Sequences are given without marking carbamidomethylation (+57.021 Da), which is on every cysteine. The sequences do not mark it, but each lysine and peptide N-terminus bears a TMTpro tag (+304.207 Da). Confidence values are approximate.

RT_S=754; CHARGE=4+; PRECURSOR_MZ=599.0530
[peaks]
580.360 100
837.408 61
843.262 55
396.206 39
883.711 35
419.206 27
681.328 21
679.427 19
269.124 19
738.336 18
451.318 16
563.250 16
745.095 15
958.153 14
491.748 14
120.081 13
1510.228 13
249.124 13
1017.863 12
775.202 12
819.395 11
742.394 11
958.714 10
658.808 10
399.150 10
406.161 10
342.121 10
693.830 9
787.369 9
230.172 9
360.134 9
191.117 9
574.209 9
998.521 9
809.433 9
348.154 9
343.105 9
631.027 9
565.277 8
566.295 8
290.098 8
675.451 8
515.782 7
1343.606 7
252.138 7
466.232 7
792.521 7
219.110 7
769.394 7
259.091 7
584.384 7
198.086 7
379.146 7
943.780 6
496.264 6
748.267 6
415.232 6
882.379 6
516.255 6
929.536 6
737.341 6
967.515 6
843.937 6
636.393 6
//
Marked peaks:
Imm-F	120.081
int. AFE	348.154
int. QCA	360.134
int. CAF	379.146
int. FEE	406.161
y1	451.318
b2	566.295
y2	580.360
y3	679.427
b3	681.328
b4	738.336
y4	792.521
b5-H2O	819.395
b5	837.408
b9	1343.606
Possible identities: {"TCDGVQCAFEELVEK": "99%"}
Mods: only the fixed ones
Formula: C90[13C]14H167N21[15N]4O34S2
Share of listed intensity explained: 36%
Backbone bonds with an ion: 9 of 14
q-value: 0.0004
Source protein: Ras-related protein Rab-18 (RAB18, Q9NP72)
Protein positions: 154-168
Order not fixed by the main ion series: T1-C2, Q6-F9

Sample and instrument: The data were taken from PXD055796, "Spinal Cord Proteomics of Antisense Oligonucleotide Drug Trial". Sample organism: Homo sapiens. Sample conditions: run type: fraction series; material: spinal cord tissue; extract: high-pH reversed-phase peptide fraction; fraction: 62. The proteins had been digested by trypsin. Run on Orbitrap Astral, fragmented with HCD.